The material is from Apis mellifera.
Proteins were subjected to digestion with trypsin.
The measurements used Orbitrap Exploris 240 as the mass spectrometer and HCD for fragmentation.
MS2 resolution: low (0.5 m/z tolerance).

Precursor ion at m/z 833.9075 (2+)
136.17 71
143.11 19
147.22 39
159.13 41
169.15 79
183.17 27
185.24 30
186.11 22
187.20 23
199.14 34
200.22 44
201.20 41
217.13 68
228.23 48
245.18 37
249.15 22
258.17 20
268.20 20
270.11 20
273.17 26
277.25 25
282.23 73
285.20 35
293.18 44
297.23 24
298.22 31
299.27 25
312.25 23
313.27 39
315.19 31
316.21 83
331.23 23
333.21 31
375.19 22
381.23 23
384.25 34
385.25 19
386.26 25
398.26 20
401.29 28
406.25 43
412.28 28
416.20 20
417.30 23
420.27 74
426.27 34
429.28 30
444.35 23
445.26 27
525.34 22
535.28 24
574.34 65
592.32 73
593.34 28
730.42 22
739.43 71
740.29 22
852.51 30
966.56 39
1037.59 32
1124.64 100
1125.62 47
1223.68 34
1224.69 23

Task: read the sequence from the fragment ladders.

The 2+ precursor ion, m/z 833.9075, has neutral mass 1665.800 Da.

y series from the C-terminal end, starting value H2O + H+ (19.018):
y1 147.22: +128.20 = K/Q
y2 333.21: +185.99 = W
y3 420.27: +87.06 = S
y4 535.28: +115.01 = D
y5 592.32: +57.04 = G
y6 739.43: +147.11 = F
y7 852.51: +113.08 = L/I
y8 966.56: +114.05 = N
y9 1037.59: +71.03 = A
y10 1124.64: +87.05 = S
y11 1223.68: +99.04 = V
From the final y ion to the full peptide (MH+): 443.13 = residues not identified by this step

b ions, from the N-terminus, starting at a proton (1.007):
b(n) 228.23: +227.22 = a gap, perhaps A + R, or K/Q + V, or L/I + N
b(n) 315.19: +86.96 = S
b(n) 444.35: +129.16 = E

Partial sequence: [227.22 Da]SEVSANLFGDSW(K/Q). L stands for leucine or isoleucine, which have the same mass.

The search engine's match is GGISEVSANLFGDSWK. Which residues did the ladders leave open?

Gap 227.22 -> GGI (227.127)
Its calculated mass is 1665.800 Da, and the precursor gives 1665.800.

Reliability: firm
Explained peaks: y1 at 147.22; y2 at 333.21; y3 at 420.27; y4 at 535.28; y5 at 592.32; y6 at 739.43; y7 at 852.51; y8 at 966.56; y9 at 1037.59; y10 at 1124.64; y11 at 1223.68; b3 at 228.23; b4 at 315.19; b5 at 444.35; b4-H2O at 297.23; b5-H2O at 426.27; b6-H2O at 525.34; a3 at 200.22; a5 at 416.20; imm. W at 159.13; y5 M+1 at 593.34; y6 M+1 at 740.29; y10 M+1 at 1125.62; y11 M+1 at 1224.69